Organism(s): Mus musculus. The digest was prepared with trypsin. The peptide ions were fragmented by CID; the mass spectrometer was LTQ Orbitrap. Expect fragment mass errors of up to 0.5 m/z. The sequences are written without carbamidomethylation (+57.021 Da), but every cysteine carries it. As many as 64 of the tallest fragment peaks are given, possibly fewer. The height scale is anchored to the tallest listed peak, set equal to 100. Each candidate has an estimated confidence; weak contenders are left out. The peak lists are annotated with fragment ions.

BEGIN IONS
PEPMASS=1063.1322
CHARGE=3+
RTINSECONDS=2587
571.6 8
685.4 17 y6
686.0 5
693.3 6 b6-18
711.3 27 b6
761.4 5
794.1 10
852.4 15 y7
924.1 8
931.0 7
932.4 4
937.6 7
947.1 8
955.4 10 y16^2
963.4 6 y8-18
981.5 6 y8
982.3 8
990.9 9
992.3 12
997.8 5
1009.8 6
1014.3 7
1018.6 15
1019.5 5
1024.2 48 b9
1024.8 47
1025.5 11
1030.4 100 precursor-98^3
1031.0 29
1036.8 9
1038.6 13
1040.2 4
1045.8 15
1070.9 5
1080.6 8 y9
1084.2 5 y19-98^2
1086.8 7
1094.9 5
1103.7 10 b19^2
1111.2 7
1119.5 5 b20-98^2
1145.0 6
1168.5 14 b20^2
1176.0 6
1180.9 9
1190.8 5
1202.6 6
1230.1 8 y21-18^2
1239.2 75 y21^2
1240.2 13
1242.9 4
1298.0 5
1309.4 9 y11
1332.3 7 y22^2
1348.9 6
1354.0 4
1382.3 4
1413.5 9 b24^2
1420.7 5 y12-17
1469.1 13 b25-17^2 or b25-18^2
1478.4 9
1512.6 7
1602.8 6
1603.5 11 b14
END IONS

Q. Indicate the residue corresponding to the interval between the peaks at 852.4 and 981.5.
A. Subtraction gives 129.1, which matches the residue mass of glutamate (E) (129.0).

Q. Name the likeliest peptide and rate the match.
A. GHTQTWPDTSS(+79.97)PEVM(+15.99)QTQVES(+79.97)PLLQSK
Probability: 0.85
Alternative assignments: GHTQTWPDTS(+79.97)SPEVM(+15.99)QTQVES(+79.97)PLLQSK, probability 0.10
Localization is not certain.